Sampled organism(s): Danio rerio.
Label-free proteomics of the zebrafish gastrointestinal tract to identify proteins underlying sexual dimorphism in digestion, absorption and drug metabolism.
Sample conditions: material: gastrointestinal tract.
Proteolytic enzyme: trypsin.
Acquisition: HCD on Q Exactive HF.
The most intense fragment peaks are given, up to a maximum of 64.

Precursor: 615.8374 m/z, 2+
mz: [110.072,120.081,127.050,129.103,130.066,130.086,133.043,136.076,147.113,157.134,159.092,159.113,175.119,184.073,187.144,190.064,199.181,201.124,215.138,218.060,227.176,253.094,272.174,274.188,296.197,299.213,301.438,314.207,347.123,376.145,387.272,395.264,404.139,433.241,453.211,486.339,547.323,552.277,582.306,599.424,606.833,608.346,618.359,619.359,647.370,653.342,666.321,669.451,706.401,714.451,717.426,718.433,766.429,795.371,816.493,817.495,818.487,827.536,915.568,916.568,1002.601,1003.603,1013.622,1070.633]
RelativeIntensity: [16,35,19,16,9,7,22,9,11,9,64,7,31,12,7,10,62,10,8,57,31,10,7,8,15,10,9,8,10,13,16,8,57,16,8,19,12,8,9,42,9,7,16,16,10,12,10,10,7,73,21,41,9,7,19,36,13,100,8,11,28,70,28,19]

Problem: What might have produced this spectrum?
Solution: C[+57.0215]GWLDLVLVR
P(correct): 99%

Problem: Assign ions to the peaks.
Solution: 133.04 (a1); 159.09 (imm. W); 175.12 (y1); 190.06 (a2); 218.06 (b2); 274.19 (y2); 376.15 (a3); 387.27 (y3); 404.14 (b3); 486.34 (y4); 599.42 (y5); 606.83 (p-H2O^2); 714.45 (y6); 827.54 (y7); 1013.62 (y8); 1070.63 (y9)
Further peaks fit a co-eluting peptide: LLSVVVAALTSR (2+), giving 227.18 (b2); 314.21 (b3); 547.32 (y5); 618.36 (y6); 717.43 (y7); 816.49 (y8); 915.57 (y9); 1002.60 (y10)